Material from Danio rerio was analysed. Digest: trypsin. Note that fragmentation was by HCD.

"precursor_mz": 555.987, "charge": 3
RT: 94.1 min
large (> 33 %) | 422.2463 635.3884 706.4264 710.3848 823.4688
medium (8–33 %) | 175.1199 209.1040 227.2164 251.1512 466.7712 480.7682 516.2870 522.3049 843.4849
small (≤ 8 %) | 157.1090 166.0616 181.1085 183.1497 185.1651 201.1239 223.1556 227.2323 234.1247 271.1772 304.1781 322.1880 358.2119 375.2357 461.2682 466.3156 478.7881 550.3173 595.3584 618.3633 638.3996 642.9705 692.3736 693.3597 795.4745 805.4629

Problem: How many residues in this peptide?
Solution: Number of residues: 14.

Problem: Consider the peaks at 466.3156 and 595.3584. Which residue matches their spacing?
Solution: The residue mass of glutamate (E) is 129.0426, which matches the gap of 129.0428.

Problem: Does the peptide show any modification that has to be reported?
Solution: No, there is none to report.

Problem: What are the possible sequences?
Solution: RPLVEDLHALFSLR
Est. probability: 99%

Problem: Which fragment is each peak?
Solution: 710.3848 [b6]; 706.4264 [y6]; 823.4688 [b7]; 635.3884 [y5]; 422.2463 [y7++]; 522.3049 [y4]; 480.7682 [b8++]; 175.1199 [y1]; 251.1512 [internal LH]; 516.2870 [b9++]; 209.1040 [internal HA]; 843.4849 [y7]; 478.7881 [y8++]; 693.3597 [b6-NH3]; 223.1556 [internal LH-CO]; 375.2357 [y3]; 692.3736 [b6-H2O]; 795.4745 [a7]; 550.3173 [p-NH3+++]; 595.3584 [b5]; 271.1772 [y2-NH3]; 322.1880 [internal LHA]; 466.3156 [b4]; 157.1090 [y1-H2O]; 358.2119 [y3-NH3]; 201.1239 [internal SL]; 181.1085 [internal HA-CO]; 618.3633 [y5-NH3]; 805.4629 [b7-H2O]

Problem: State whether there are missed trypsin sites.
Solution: No missed sites.

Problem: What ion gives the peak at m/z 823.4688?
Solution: The m/z 823.4688 peak is b7, meaning the first 7 residues (RPLVEDL), charge 1+.

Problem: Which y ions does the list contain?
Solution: y1, y3, y4, y5, y6, y7 and y8.